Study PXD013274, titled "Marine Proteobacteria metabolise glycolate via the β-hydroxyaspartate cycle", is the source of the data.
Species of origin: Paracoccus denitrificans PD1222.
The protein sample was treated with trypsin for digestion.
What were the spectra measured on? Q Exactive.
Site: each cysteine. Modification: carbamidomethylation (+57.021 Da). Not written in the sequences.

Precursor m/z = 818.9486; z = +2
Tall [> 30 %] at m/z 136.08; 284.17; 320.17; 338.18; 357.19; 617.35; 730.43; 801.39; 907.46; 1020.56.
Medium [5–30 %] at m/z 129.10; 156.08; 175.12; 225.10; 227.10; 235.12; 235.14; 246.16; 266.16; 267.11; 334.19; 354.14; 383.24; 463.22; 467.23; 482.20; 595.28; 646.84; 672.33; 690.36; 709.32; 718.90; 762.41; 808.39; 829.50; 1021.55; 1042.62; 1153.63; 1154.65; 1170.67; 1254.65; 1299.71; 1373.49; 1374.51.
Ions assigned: 284.17 is y2 +HK | 383.24 is y3 +V | 617.35 is y5 +PH | 730.43 is y6 +L | 829.50 is y7 +V | 1042.62 is y9 +NV | 1170.67 is y10 +Q | 1299.71 is y11 +E | 718.90 is y12^2 +H | 762.41 is y13^2 +S | 338.18 is b3 +ISH | 467.23 is b4 +E | 595.28 is b5 +Q | 709.32 is b6 +N | 808.39 is b7 +V | 907.46 is b8 +V | 1020.56 is b9 +L | 1254.65 is b11 +PH | 129.10 is y1-18 | 266.16 is y2-18 | 1153.63 is y10-17 | 320.17 is b3-18 | 225.10 is SH internal | 235.12 is PH internal | 267.11 is HE internal | 334.19 is PHV internal | 354.14 is SHE internal | 482.20 is SHEQ internal
Match: ISHEQNVVLPHVHK, 99%
Mods: none | Chemical formula: C73H117N23O20 | Theoretical neutral mass: 1635.8845 Da | Precursor mass error: -1.1 ppm | Explained intensity: 70% | Cleavages seen: 11 of 13 | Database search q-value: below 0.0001 | Protein's organism: Paracoccus denitrificans